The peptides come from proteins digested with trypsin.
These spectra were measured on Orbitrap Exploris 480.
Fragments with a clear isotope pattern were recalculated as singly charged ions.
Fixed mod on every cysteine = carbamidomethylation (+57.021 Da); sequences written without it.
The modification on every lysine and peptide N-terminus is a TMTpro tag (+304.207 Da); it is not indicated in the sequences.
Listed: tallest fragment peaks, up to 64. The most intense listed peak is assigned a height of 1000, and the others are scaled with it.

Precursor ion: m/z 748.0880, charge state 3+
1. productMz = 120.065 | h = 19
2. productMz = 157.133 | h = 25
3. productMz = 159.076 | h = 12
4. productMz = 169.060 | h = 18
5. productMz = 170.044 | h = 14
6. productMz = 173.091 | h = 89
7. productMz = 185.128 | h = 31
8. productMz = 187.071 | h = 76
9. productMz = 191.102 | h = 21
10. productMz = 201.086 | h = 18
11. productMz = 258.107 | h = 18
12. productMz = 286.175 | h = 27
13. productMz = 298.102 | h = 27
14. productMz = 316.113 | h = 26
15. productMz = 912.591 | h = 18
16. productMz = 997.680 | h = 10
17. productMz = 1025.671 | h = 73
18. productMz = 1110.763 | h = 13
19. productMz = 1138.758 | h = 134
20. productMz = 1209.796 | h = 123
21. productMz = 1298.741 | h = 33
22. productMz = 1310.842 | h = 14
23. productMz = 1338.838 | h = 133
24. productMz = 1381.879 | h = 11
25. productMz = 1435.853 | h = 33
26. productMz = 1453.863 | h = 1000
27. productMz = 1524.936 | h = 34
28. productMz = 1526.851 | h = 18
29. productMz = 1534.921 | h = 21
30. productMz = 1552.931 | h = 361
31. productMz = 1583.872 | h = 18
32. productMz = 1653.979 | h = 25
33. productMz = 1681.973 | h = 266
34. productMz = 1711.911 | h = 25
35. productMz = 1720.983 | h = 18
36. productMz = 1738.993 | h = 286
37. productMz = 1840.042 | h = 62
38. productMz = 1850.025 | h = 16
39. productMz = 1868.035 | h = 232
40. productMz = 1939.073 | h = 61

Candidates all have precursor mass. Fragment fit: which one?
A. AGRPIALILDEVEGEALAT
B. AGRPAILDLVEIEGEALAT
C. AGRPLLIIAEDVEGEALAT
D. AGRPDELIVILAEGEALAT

The answer is AGRPLLIIAEDVEGEALAT, option C. Tally of matched b and y ions: 9 for A, 7 for B, 13 for C and 7 for D.

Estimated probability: 99%
Fragment assignments:
1453.863 → b11
1552.931 → b12
1738.993 → b14
1681.973 → b13
1868.035 → b15
1138.758 → b8
1338.838 → b10
1209.796 → b9
173.091 → y2-H2O
187.071 → int(EG)
1025.671 → b7
1840.042 → a15
1939.073 → b16
1524.936 → a12
1435.853 → b11-H2O
185.128 → int(IA)
286.175 → y3-H2O
298.102 → int(AED-H2O)
316.113 → int(AED)
1653.979 → a13
157.133 → int(IA-CO)
191.102 → y2
1534.921 → b12-H2O
120.065 → y1
258.107 → int(GEA)
1720.983 → b14-H2O
169.060 → int(EG-H2O)
201.086 → int(AE)
912.591 → b6
1850.025 → b15-H2O
1310.842 → a10
1110.763 → a8
159.076 → int(EG-CO)
997.680 → a7